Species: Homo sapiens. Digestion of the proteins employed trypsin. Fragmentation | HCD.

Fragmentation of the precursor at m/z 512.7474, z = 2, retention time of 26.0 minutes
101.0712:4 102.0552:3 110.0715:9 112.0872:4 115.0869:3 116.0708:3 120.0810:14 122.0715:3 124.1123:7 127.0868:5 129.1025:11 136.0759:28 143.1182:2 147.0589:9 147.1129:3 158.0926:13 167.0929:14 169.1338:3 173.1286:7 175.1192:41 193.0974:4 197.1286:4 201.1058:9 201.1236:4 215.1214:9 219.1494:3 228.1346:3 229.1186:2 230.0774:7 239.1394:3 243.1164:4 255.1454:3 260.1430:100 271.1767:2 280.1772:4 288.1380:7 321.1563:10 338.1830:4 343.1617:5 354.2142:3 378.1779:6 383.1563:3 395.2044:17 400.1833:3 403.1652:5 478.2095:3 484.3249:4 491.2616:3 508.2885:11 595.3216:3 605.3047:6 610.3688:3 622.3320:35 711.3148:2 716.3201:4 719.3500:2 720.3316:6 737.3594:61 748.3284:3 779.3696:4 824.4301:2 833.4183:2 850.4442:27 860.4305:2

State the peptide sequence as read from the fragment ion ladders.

The precursor appears at m/z 512.7474 with charge 2+; its neutral mass is 1023.480 Da.

Reading from the C-terminal end, the y series starts at water plus a proton (19.018):
y1 175.1192: +156.1014 = R
y2 338.1830: +163.0638 = Y
y3 395.2044: +57.0214 = G
y4 508.2885: +113.0841 = L/I
y5 622.3320: +114.0435 = N
y6 737.3594: +115.0274 = D
y7 850.4442: +113.0848 = L/I
From the last y ion to the intact peptide (MH+): 174.04 = residues not identified by this step

Series: b; read from: N-terminus; start: a proton (1.007):
b2 288.1380: +287.1307 = possibly M + R, or T + W (order not shown)
b3 403.1652: +115.0272 = D

Partial sequence: (174.04 Da)LDNLGYR. L is written for L/I.

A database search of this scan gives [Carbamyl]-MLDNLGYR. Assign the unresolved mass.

Gap 174.04 -> [Carbamyl]-M (174.046)
The peptide's calculated mass is 1023.481 Da.

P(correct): 99%
Matched peaks:
260.1430: a2
737.3594: y6
175.1192: y1
622.3320: y5
136.0759: imm Y
850.4442: y7
395.2044: y3
158.0926: y1-NH3
508.2885: y4
321.1563: y2-NH3
147.0589: a1
230.0774: int(DN)
288.1380: b2
378.1779: y3-NH3
605.3047: y5-NH3
720.3316: y6-NH3
343.1617: int(LDN)
403.1652: b3
112.0872: imm R-NH3
338.1830: y2
201.1236: int(LD-CO)
400.1833: int(DNLG)
491.2616: y4-NH3
228.1346: int(NL)
719.3500: y6-H2O
833.4183: y7-NH3
229.1186: int(LD)